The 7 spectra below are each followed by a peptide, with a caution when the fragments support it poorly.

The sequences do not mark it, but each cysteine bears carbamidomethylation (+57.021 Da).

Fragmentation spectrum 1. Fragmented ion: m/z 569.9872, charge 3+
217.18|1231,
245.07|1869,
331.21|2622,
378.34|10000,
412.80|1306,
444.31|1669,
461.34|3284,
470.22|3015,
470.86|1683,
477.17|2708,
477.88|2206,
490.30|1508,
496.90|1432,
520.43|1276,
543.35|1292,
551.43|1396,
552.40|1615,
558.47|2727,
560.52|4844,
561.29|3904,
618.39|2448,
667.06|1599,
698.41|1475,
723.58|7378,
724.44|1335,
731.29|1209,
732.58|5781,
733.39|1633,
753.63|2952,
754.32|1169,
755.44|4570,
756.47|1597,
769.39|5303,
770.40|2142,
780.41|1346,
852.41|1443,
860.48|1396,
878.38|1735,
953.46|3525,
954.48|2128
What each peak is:
m/z 331.21: y3 +GVR
m/z 444.31: y4 +L
m/z 543.35: y5 +V
m/z 755.44: y7 +PD
m/z 378.34: y7^2
m/z 470.22: y9^2 +PS
m/z 732.58: y14^2
m/z 245.07: b2 +ML
m/z 698.41: b6
m/z 769.39: b7 +A
m/z 953.46: b9 +PS
m/z 477.17: b9^2
m/z 412.80: y8-18^2
m/z 461.34: y9-18^2
m/z 496.90: y10-18^2
m/z 723.58: y14-18^2
m/z 217.18: a2
m/z 756.47: y7 M+1
m/z 770.40: b7 M+1
m/z 954.48: b9 M+1
Proposed peptides:
#1 MLIKPDAPSPDVLGVR, probability 90%
Modifications: none
Precursor mass error: +0.5 ppm
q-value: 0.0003
Taxon: Ceratopteris richardii
Observed mass: 1706.940 Da
Order taken from the database: M1-L2, I3-D6, P8-S9, P10-D11, G14-R16

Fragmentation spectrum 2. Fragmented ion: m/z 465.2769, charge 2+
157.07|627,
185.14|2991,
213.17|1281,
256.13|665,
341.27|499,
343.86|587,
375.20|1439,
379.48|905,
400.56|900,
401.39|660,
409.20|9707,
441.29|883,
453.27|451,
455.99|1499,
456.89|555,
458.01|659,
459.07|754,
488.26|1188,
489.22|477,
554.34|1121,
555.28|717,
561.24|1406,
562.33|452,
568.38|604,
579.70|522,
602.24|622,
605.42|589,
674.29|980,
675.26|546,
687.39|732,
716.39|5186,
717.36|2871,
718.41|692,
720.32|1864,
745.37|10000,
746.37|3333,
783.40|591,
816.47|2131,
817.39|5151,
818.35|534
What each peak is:
m/z 375.20: y3 +VEK
m/z 561.24: y4 +W
m/z 674.29: y5 +L
m/z 745.37: y6 +A
m/z 816.47: y7 +A
m/z 409.20: y7^2
m/z 185.14: b2 +IA
m/z 256.13: b3 +A
m/z 555.28: b5 +LW
m/z 783.40: b7 +VE
m/z 157.07: a2
m/z 341.27: a4
m/z 455.99: precursor-18^2
m/z 562.33: y4 M+1
m/z 675.26: y5 M+1
m/z 746.37: y6 M+1
Proposed peptides:
#1 IAALWVEK, probability 99%
Modifications: none
Precursor mass error: +1.1 ppm
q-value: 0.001
Taxon: Ceratopteris richardii
Observed mass: 928.539 Da
Order taken from the database: V6-E7

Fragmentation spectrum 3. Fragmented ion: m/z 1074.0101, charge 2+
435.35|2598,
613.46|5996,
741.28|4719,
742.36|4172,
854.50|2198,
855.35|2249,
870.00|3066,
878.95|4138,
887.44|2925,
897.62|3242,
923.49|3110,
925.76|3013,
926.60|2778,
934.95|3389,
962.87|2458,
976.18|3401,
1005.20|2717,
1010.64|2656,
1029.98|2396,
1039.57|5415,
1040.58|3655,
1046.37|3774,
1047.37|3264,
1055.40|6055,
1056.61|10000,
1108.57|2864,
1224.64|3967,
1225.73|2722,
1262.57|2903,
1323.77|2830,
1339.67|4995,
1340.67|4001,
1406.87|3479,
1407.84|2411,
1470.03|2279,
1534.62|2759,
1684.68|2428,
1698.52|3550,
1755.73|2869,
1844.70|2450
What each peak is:
m/z 613.46: y5
m/z 741.28: y6 +Q
m/z 854.50: y7 +I
m/z 925.76: y8 +A
m/z 1039.57: y9 +N
m/z 1224.64: y11 +GQ
m/z 1339.67: y12 +D
m/z 1684.68: y15 +DTE
m/z 1755.73: y16 +A
m/z 934.95: y17^2 +I
m/z 923.49: b8
m/z 1108.57: b10 +GQ
m/z 1406.87: b13 +NAI
m/z 1534.62: b14 +Q
m/z 1844.70: b16 +YF
m/z 435.35: a4
m/z 1040.58: y9 M+1
m/z 1225.73: y11 M+1
m/z 1340.67: y12 M+1
m/z 1407.84: b13 M+1
Proposed peptides:
#1 FMIADTEDGQNAIQYFGVK, probability 99%
Modifications: none
Precursor mass error: +0.7 ppm
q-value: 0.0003
Taxon: Ceratopteris richardii
Observed mass: 2146.006 Da
Order taken from the database: F1-M2, D5-E7, G9-Q10, Y15-F16, G17-K19

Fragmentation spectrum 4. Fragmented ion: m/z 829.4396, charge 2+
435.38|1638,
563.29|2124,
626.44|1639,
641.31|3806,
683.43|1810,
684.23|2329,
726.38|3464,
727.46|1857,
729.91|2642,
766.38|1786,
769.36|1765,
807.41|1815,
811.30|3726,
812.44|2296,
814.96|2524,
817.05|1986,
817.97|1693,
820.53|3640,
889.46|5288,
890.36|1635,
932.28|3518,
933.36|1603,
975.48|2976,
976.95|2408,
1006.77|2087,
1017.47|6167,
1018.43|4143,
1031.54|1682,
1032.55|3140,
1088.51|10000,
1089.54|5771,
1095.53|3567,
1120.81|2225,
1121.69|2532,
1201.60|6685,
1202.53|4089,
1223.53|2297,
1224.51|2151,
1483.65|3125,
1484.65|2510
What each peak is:
m/z 435.38: y3 +FIR
m/z 563.29: y4 +Q
m/z 726.38: y5 +Y
m/z 889.46: y6 +Y
m/z 1017.47: y7 +Q
m/z 1088.51: y8 +A
m/z 1201.60: y9 +I
m/z 641.31: b7
m/z 769.36: b8 +Q
m/z 1095.53: b10 +YY
m/z 1223.53: b11 +Q
m/z 1483.65: b13 +FI
m/z 820.53: precursor-18^2
m/z 727.46: y5 M+1
m/z 890.36: y6 M+1
m/z 1018.43: y7 M+1
m/z 1089.54: y8 M+1
m/z 1202.53: y9 M+1
m/z 1224.51: b11 M+1
m/z 1484.65: b13 M+1
Proposed peptides:
#1 GASQIIAQYYQFIR, probability 99%
Modifications: none
Precursor mass error: +1.4 ppm
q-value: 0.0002
Taxon: Ceratopteris richardii
Observed mass: 1656.865 Da
Order taken from the database: G1-I5, F12-I13

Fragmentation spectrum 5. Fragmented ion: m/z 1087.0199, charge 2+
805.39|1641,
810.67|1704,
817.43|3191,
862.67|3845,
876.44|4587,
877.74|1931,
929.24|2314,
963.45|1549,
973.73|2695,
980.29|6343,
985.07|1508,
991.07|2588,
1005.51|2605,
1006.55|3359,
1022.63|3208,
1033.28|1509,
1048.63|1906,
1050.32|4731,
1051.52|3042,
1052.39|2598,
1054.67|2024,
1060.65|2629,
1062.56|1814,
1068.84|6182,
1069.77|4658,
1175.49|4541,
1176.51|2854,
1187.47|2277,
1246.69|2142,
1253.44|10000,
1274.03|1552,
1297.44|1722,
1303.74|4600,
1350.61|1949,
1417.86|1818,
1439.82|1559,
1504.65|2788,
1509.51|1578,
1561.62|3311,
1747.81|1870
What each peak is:
m/z 805.39: y7
m/z 876.44: y8 +A
m/z 1005.51: y9 +E
m/z 1175.49: y11 +GL
m/z 1246.69: y12 +A
m/z 1303.74: y13 +G
m/z 1417.86: y14 +N
m/z 1504.65: y15 +S
m/z 1561.62: y16 +G
m/z 973.73: y20^2
m/z 1297.44: b15
m/z 1439.82: b17 +AA
m/z 1350.61: b16-18
m/z 1176.51: y11 M+1
Proposed peptides:
#1 GGLAQGQGSNGAGLEAAMDIAER, probability 99%
Modifications: none
Precursor mass error: +1.1 ppm
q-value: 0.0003
Taxon: Ceratopteris richardii
Observed mass: 2172.025 Da
Order taken from the database: G1-L3, A4-Q7, G13-L14, M18-R23

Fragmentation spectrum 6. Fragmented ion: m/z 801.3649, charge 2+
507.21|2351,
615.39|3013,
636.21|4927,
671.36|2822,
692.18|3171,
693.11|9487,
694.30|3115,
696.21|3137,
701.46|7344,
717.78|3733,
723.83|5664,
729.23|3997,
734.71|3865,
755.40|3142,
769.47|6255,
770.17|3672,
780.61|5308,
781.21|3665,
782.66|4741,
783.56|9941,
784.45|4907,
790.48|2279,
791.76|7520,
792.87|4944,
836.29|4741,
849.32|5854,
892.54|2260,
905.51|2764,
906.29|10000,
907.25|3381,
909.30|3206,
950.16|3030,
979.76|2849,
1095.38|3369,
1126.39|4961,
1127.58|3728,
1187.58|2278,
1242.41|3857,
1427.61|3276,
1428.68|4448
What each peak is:
m/z 507.21: y4
m/z 693.11: y5 +W
m/z 849.32: y7 +GV
m/z 906.29: y8 +G
m/z 1126.39: y10 +GY
m/z 701.46: y12^2 +QM[Oxidation]
m/z 696.21: b6
m/z 909.30: b9 +GGV
m/z 1095.38: b10 +W
m/z 1242.41: b11 +M[Oxidation]
m/z 1427.61: b13 +GQ
m/z 694.30: y5 M+1
m/z 907.25: y8 M+1
m/z 1127.58: y10 M+1
Proposed peptides:
#1 SIQM[Oxidation]GYGGVWM[Oxidation]GQR, probability 99%
Modifications: oxidation on M4 and oxidation on M11
Precursor mass error: +1.6 ppm
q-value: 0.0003
Taxon: Ceratopteris richardii
Observed mass: 1600.715 Da
Order taken from the database: S1-I2, Q3-M4, G5-Y6, G8-V9, G12-Q13

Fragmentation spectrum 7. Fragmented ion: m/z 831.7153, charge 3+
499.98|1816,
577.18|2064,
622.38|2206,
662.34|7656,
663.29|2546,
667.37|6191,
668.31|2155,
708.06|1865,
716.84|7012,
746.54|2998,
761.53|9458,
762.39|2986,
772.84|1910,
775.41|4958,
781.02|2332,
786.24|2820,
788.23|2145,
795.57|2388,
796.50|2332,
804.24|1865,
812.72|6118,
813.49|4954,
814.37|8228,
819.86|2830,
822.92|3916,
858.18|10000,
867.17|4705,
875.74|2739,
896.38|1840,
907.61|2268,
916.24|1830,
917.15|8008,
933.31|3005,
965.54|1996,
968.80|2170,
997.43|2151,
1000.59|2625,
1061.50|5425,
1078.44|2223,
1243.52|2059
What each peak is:
m/z 662.34: y6
m/z 761.53: y7 +V
m/z 933.31: y9 +TA
m/z 1061.50: y11 +GA
m/z 716.84: b13^2
m/z 781.02: b15^2 +GA
m/z 867.17: b17^2 +TA
m/z 858.18: b17-18^2
m/z 907.61: b18-18^2
m/z 1000.59: b20-18^2
m/z 663.29: y6 M+1
m/z 762.39: y7 M+1
Proposed peptides:
#1 EPIAESSAM[Oxidation]QDQEGATAVSVEEAK, probability 60%
Observed mass: 2492.124 Da

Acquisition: Organism: Ceratopteris richardii. Protein cleavage by trypsin. Mass spectrometer used: Orbitrap Fusion. MS2 resolution: low (0.5 m/z tolerance).